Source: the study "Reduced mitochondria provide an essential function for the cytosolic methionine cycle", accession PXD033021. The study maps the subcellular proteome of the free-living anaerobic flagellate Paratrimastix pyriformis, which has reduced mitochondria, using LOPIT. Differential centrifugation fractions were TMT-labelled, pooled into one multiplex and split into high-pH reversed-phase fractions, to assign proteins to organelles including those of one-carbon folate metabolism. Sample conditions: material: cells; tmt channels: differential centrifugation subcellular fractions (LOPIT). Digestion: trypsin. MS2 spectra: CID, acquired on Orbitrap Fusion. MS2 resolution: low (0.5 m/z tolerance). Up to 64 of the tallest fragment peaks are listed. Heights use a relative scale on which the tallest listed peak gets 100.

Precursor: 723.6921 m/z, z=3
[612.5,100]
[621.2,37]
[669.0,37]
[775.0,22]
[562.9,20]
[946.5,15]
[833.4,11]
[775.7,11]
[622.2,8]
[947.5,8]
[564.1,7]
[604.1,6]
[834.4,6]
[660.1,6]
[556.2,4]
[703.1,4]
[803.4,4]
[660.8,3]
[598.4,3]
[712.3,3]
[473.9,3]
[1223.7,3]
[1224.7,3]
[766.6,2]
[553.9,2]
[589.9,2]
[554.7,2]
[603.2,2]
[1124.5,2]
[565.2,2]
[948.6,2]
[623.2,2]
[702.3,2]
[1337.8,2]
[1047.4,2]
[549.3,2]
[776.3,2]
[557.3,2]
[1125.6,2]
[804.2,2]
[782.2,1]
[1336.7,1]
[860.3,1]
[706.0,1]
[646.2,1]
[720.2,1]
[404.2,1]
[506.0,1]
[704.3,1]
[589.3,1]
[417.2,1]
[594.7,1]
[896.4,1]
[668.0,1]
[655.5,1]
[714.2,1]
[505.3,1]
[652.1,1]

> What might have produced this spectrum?
(+229.16)-YYPENNNVLIVGC(+57.02)NDR - confident, 99%

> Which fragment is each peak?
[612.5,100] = b8++
[621.2,37] = y5
[669.0,37] = b9++
[775.0,22] = b11++
[562.9,20] = b7++
[946.5,15] = y8
[833.4,11] = y7
[775.7,11] = unknown
[622.2,8] = y5 isotope
[947.5,8] = y8 isotope
[564.1,7] = y4
[604.1,6] = unknown
[834.4,6] = y7 isotope
[660.1,6] = unknown
[556.2,4] = b2
[703.1,4] = unknown
[803.4,4] = b12++
[660.8,3] = unknown
[598.4,3] = unknown
[712.3,3] = unknown
[473.9,3] = y8++
[1223.7,3] = b8
[1224.7,3] = b8 isotope
[766.6,2] = unknown
[553.9,2] = unknown
[589.9,2] = unknown
[554.7,2] = unknown
[603.2,2] = unknown
[1124.5,2] = b7
[565.2,2] = y4 isotope
[948.6,2] = unknown
[623.2,2] = unknown
[702.3,2] = unknown
[1337.8,2] = unknown
[1047.4,2] = unknown
[549.3,2] = unknown
[776.3,2] = unknown
[557.3,2] = b2 isotope
[1125.6,2] = b7 isotope
[804.2,2] = unknown
[782.2,1] = unknown
[1336.7,1] = b9
[860.3,1] = unknown
[706.0,1] = unknown
[646.2,1] = unknown
[720.2,1] = unknown
[404.2,1] = unknown
[506.0,1] = unknown
[704.3,1] = unknown
[589.3,1] = unknown
[417.2,1] = unknown
[594.7,1] = unknown
[896.4,1] = unknown
[668.0,1] = unknown
[655.5,1] = unknown
[714.2,1] = unknown
[505.3,1] = unknown
[652.1,1] = unknown